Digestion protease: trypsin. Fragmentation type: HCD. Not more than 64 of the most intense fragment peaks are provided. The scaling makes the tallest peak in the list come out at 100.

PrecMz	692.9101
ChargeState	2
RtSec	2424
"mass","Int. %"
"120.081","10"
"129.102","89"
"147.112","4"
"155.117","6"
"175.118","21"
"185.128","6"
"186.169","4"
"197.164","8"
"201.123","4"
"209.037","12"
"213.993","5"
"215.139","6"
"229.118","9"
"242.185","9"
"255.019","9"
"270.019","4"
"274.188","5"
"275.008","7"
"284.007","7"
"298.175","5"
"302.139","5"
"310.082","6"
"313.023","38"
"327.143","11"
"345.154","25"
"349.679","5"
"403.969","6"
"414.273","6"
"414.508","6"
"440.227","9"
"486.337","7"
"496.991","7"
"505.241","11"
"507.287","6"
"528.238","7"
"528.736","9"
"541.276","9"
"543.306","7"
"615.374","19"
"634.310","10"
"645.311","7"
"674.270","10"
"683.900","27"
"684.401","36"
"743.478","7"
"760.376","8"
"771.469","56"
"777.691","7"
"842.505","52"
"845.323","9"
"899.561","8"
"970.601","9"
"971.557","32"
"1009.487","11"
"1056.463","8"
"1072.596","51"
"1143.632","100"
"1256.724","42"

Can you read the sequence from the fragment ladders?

Given a precursor m/z of 692.9101 and a charge of 2+, the neutral mass equals 1383.806 Da.

y series, C-terminal end first, starting from the mass of water plus a proton (19.018):
y1 175.118: +156.100 = R
y2 274.188: +99.070 = V
y4 486.337: +212.149 = maybe L/I + V; order not shown
y5 615.374: +129.037 = E
y(n) 771.469: +156.095 = maybe R, or G + V; order not shown
y(n) 842.505: +71.036 = A
y(n) 971.557: +129.052 = E
y(n) 1072.596: +101.039 = T
y(n) 1143.632: +71.036 = A
y(n) 1256.724: +113.092 = L/I
Mass difference, last y ion to MH+: 128.09 = K

b series, N-terminal end first, starting from the mass of a proton (1.007):
b2 242.185: +241.178 = maybe K + L/I; order not shown
b4 414.273: +172.088 = maybe A + T; order not shown
b5 543.306: +129.033 = E

The steps fix KLATEA(156.095 Da)E(212.149 Da)VR, where a mass stands for residues that they leave open. L is written for L/I.

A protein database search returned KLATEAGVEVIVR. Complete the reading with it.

Gap 156.095 -> GV (156.090)
Gap 212.149 -> VI (212.152)
Its calculated mass is 1383.809 Da, and the precursor gives 1383.806.

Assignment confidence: 0.99
Assigned peaks:
- y_1, 175.118
- y_2, 274.188
- y_4, 486.337
- y_5, 615.374
- y_7, 771.469
- y_8, 842.505
- y_9, 971.557
- y_10, 1072.596
- y_11, 1143.632
- y_12, 1256.724
- b_2, 242.185
- b_4, 414.273
- b_5, 543.306
- prec-H2O²⁺, 683.900
- prec-NH3²⁺, 684.401
- internal-LA, 185.128
- internal-VE-CO, 201.123
- internal-VE, 229.118